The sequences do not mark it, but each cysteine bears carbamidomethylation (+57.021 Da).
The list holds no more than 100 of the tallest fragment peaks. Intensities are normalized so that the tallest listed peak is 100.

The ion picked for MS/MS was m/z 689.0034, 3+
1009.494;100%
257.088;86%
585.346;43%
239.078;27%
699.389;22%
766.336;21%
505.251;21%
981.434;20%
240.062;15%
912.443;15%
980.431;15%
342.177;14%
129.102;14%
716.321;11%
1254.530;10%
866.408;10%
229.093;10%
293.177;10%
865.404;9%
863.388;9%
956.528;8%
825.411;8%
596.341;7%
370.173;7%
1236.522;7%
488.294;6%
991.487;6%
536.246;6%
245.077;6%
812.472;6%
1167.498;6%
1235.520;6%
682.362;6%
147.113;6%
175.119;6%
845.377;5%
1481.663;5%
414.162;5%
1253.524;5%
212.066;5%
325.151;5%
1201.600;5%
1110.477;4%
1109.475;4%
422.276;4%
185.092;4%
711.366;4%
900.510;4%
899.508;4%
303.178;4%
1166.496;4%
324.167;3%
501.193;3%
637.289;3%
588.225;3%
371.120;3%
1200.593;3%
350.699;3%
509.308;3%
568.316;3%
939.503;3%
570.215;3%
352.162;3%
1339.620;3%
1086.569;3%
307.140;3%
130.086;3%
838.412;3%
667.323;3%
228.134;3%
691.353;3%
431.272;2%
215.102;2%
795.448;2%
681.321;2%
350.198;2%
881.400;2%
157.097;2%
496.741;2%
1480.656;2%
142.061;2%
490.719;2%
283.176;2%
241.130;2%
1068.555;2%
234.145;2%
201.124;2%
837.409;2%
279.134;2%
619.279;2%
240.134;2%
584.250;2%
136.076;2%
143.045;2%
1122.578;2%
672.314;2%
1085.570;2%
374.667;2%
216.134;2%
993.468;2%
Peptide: TRYDTEVDEGSLNPGKQR (99%)
Mods: none; Precursor error: +0.6 ppm; Share of listed intensity explained: 33%; Bond coverage: 14 of 17; Organism: Homo sapiens
Fragment ions:
175.119 → y1
303.178 → y2
431.272 → y3
488.294 → y4
585.346 → y5
293.177 → y5++
699.389 → y6
350.198 → y6++
812.472 → y7
899.508 → y8
956.528 → y9
1085.570 → y10
1200.593 → y11
536.246 → b4
637.289 → b5
766.336 → b6
865.404 → b7
980.431 → b8
490.719 → b8++
1109.475 → b9
1166.496 → b10
1253.524 → b11
1480.656 → b13
568.316 → y5-NH3
682.362 → y6-NH3
795.448 → y7-NH3
939.503 → y9-NH3
241.130 → b2-NH3
619.279 → b5-H2O
374.667 → b6-H2O++
1235.520 → b11-H2O
837.409 → a7
283.176 → internal-PGK
136.076 → immonium Y
866.408 → b7 13C
900.510 → y8 13C
1110.477 → b9 13C
1201.600 → y11 13C
1236.522 → b11-H2O 13C

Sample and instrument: Sample origin: Homo sapiens. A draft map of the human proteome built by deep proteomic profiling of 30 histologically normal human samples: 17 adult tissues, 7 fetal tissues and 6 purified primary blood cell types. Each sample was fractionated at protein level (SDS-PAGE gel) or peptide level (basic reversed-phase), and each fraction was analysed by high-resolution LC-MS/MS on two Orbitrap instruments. Experimental condition: clinical group: histologically normal; time: fetal; material: gut; extract: basic reversed-phase peptide fractionation; method: basic reversed-phase fractionation, LTQ Orbitrap Elite; fraction: 22. Fragmentation mode: HCD.